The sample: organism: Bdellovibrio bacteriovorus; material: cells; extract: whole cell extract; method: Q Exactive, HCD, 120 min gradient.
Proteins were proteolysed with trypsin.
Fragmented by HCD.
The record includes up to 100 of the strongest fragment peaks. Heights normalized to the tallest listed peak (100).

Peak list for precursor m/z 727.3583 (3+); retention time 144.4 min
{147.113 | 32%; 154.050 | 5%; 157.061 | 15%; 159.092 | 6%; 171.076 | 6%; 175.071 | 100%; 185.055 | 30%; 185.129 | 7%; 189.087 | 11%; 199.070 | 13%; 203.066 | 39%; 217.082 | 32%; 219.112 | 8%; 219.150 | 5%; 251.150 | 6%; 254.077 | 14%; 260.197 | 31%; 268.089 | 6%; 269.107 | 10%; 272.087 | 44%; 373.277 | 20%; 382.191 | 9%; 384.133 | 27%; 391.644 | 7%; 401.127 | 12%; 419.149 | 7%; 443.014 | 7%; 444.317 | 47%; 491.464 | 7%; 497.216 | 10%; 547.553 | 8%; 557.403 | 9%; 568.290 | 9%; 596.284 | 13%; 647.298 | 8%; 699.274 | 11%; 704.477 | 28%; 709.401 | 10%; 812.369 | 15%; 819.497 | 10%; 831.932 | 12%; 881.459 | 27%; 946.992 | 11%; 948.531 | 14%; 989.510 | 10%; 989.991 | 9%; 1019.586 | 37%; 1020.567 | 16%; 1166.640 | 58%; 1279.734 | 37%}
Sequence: DSSEVDMHLFAEDFIALLK (prob. 99%)
Elemental formula: C98H150N22O32S | Explained intensity: 80% | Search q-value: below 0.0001 | Observed mass: 2179.053 Da
Peak annotations:
* 147.113 = y1
* 175.071 = a2
* 185.055 = b2-H2O
* 185.129 = internal IA
* 189.087 = internal SE-CO
* 199.070 = internal SE-H2O
* 203.066 = b2
* 217.082 = internal SE
* 219.112 = internal FA
* 251.150 = internal HL
* 260.197 = y2
* 269.107 = internal MH
* 272.087 = b3-H2O
* 373.277 = y3
* 382.191 = internal MHL
* 384.133 = internal DMH
* 401.127 = b4-H2O
* 419.149 = b4
* 444.317 = y4
* 497.216 = internal DMHL
* 557.403 = y5
* 704.477 = y6
* 819.497 = y7
* 831.932 = y14 2+
* 881.459 = y15 2+
* 948.531 = y8
* 989.510 = y17 2+
* 1019.586 = y9
* 1166.640 = y10
* 1279.734 = y11